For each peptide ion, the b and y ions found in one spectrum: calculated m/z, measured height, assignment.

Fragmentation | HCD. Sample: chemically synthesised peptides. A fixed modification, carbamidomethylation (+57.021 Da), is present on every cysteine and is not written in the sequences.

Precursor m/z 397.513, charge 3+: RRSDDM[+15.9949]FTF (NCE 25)
166.086|1.00 <y1>
258.138|0.10 <b4^2>
267.134|0.08 <y2>
315.651|0.45 <b5^2>
389.169|0.88 <b6^2>
462.703|0.65 <b7^2>
513.227|0.49 <b8^2>

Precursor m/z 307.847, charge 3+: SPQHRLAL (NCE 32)
132.102|0.37 <y1>
185.092|0.08 <b2>
203.139|0.10 <y2>
303.659|0.28 <b5^2>
305.195|0.08 <y5^2>
395.720|0.03 <b7^2>
417.751|0.04 <y7^2>
450.210|0.08 <b4>
472.324|0.25 <y4>
609.383|1.00 <y5>
737.442|0.69 <y6>

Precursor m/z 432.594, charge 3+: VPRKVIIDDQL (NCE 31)
132.102|1.00 <y1>
197.128|0.51 <b2>
403.784|0.23 <b7^2>
461.298|0.56 <b8^2>
481.325|0.28 <b4>
518.811|0.87 <b9^2>
580.393|0.57 <b5>
693.477|0.59 <b6>
806.561|0.21 <b7>

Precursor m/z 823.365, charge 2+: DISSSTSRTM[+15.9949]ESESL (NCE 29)
132.102|0.22 <y1>
219.134|1.00 <y2>
229.118|0.86 <b2>
316.150|0.29 <b3>
348.177|0.06 <y3>
403.182|0.05 <b4>
435.209|0.06 <y4>
490.214|0.03 <b5>
528.237|0.02 <y9^2>
541.743|0.02 <b10^2>
564.251|0.05 <y5>
606.264|0.10 <b11^2>
649.780|0.06 <b12^2>
678.294|0.02 <b7>
709.309|0.06 <y13^2>
711.287|0.02 <y6>
714.301|0.05 <b13^2>
757.817|0.06 <b14^2>
812.334|0.04 <y7>
834.395|0.22 <b8>
935.443|0.10 <b9>
968.435|0.10 <y8>
1055.467|0.19 <y9>
1082.478|0.20 <b10>
1156.515|0.25 <y10>
1211.521|0.34 <b11>
1243.547|0.23 <y11>
1298.553|0.24 <b12>
1330.579|0.23 <y12>
1417.611|0.46 <y13>
1427.595|0.41 <b13>
1514.628|0.05 <b14>

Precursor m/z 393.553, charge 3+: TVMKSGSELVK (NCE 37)
147.113|0.98 <y1>
201.123|0.35 <b2>
246.181|0.47 <y2>
359.265|0.24 <y3>
424.248|0.09 <y8^2>
488.308|0.09 <y4>
575.340|0.08 <y5>
632.361|0.26 <y6>
719.393|1.00 <y7>
847.488|0.25 <y8>

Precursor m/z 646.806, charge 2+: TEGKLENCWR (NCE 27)
175.119|0.27 <y1>
231.098|0.18 <b2>
503.250|0.22 <y7^2>
529.298|0.23 <b5>
531.761|1.00 <y8^2>
596.282|0.22 <y9^2>
635.272|0.22 <y4>
764.314|0.43 <y5>
877.398|0.67 <y6>
1062.515|0.24 <y8>

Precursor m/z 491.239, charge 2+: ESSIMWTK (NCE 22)
147.113|0.08 <y1>
217.082|0.06 <b2>
248.160|0.22 <y2>
304.114|0.01 <b3>
339.686|0.04 <y5^2>
383.202|0.09 <y6^2>
417.198|0.01 <b4>
426.718|0.02 <y7^2>
434.240|0.45 <y3>
548.238|0.01 <b5>
565.280|1.00 <y4>
678.364|0.12 <y5>
765.396|0.21 <y6>
835.365|0.01 <b7>
852.428|0.04 <y7>

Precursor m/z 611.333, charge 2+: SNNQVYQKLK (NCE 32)
147.113|0.50 <y1>
202.082|0.72 <b2>
260.197|0.41 <y2>
316.125|0.22 <b3>
388.292|0.35 <y3>
444.184|0.36 <b4>
453.774|0.05 <y7^2>
510.795|0.40 <y8^2>
516.350|0.24 <y4>
543.252|0.20 <b5>
567.817|0.17 <y9^2>
679.414|1.00 <y5>
706.315|0.06 <b6>
778.482|0.73 <y6>
834.374|0.06 <b7>
906.541|0.27 <y7>
962.469|0.03 <b8>
1020.584|0.29 <y8>
1075.553|0.14 <b9>

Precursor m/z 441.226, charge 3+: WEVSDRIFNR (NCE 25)
175.119|0.02 <y1>
218.619|0.01 <y3^2>
289.162|0.01 <y2>
316.129|0.07 <b2>
353.211|0.08 <y5^2>
410.725|0.01 <y6^2>
415.198|0.01 <b3>
454.241|0.20 <y7^2>
503.775|0.81 <y8^2>
549.314|0.02 <y4>
568.296|1.00 <y9^2>
773.358|0.01 <b6>

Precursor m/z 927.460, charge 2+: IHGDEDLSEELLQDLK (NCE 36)
147.113|0.12 <y1>
251.150|1.00 <b2>
260.197|0.45 <y2>
375.224|0.13 <y3>
503.282|0.15 <y4>
616.366|0.26 <y5>
667.268|0.22 <b6>
729.451|0.17 <y6>
780.352|0.22 <b7>
870.918|0.16 <y15^2>
1125.469|0.46 <b10>

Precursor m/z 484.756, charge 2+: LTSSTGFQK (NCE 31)
147.113|0.08 <y1>
215.139|0.32 <b2>
240.134|0.03 <y4^2>
275.171|0.07 <y2>
334.174|0.01 <y6^2>
377.690|0.01 <y7^2>
422.240|0.04 <y3>
428.214|0.03 <y8^2>
479.261|0.10 <y4>
580.309|0.12 <y5>
667.341|0.19 <y6>
754.373|1.00 <y7>
855.421|0.38 <y8>

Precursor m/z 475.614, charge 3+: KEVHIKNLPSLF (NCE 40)
166.086|1.00 <y1>
258.145|0.05 <b2>
279.170|0.09 <y2>
357.213|0.09 <b3>
368.229|0.01 <b6^2>
425.251|0.06 <b7^2>
466.284|0.05 <y8^2>
481.793|0.08 <b8^2>
494.272|0.20 <b4>
530.319|0.01 <b9^2>
573.835|0.03 <b10^2>
607.356|0.21 <b5>
735.451|0.03 <b6>
818.477|0.01 <y7>
849.494|0.04 <b7>
962.578|0.09 <b8>

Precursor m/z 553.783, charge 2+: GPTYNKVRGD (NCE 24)
155.081|0.46 <b2>
256.129|0.71 <b3>
344.690|0.04 <y6^2>
347.167|0.54 <y3>
419.193|0.15 <b4>
426.222|0.55 <y7^2>
446.236|0.66 <y4>
458.754|0.98 <b8^2>
476.746|0.98 <y8^2>
487.264|0.42 <b9^2>
525.272|0.83 <y9^2>
533.235|0.14 <b5>
574.331|0.61 <y5>
661.330|0.16 <b6>
688.374|1.00 <y6>
760.399|0.13 <b7>
851.437|0.68 <y7>
952.485|0.59 <y8>